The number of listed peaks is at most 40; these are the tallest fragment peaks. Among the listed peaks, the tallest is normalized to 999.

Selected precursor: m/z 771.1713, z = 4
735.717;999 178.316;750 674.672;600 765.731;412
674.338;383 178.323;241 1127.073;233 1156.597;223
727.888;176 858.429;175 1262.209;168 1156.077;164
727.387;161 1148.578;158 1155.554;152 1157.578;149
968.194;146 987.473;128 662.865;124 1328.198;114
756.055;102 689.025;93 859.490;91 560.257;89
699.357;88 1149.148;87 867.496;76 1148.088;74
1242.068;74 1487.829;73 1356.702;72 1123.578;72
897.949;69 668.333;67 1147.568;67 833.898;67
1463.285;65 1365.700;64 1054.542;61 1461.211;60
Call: YQGGHNAGHTLVIDGEKTVLHLIPSGVLR
ID confidence: high, 90%
Other possibilities: none
Calculated monoisotopic mass: 3080.6520 Da; Matched intensity: 14%; Cleavages seen: 8 of 28; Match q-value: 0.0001; Observed mass: 3080.656 Da; Order not shown by the fragments: Q2-H5, N6-I13, D14-E16, T18-L20, H21-S25, V27-R29
Peak annotations: y16++ (867.496), z16++ (859.490), z24++ (1262.209), z28+++ (968.194), c5 (560.257), c13 (1365.700), c16++ (833.898), c17++ (897.949), c20++ (1054.542), c25++ (1328.198), c26++ (1356.702)

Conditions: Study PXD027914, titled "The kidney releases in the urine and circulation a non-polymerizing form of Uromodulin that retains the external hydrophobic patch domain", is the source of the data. Proteins were subjected to digestion with trypsin. Peptides were fragmented with EThcD.